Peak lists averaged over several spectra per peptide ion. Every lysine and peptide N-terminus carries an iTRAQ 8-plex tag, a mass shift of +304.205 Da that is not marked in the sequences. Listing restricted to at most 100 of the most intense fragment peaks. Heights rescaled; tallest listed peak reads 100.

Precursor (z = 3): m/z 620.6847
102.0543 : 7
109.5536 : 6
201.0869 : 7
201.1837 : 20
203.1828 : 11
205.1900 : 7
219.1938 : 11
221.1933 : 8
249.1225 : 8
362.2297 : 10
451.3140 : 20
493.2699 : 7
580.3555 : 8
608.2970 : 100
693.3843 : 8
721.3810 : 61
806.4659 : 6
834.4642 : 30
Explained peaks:
451.3140: y1
580.3555: y2
362.2297: b1
493.2699: b2
608.2970: b3
721.3810: b4
834.4642: b5
693.3843: a4
806.4659: a5
201.0869: AE internal
102.0543: immonium E
Candidate: GMDLLVAEFEK
Reliability: confident
Mods: only the fixed ones
Elemental formula: C70[13C]14H138N18[15N]2O24S
Calculated monoisotopic mass: 1859.0324 Da
Bond coverage: 7 of 10
Protein match: Probable ATP synthase 24 kDa subunit, mitochondrial (At2g21870, Q9SJ12)
Protein positions: 165-175
Organism: Arabidopsis thaliana
Residues the ladder does not order: V6-F9

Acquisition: Sample source (organism): Arabidopsis thaliana. The technique used to fragment the peptides was HCD.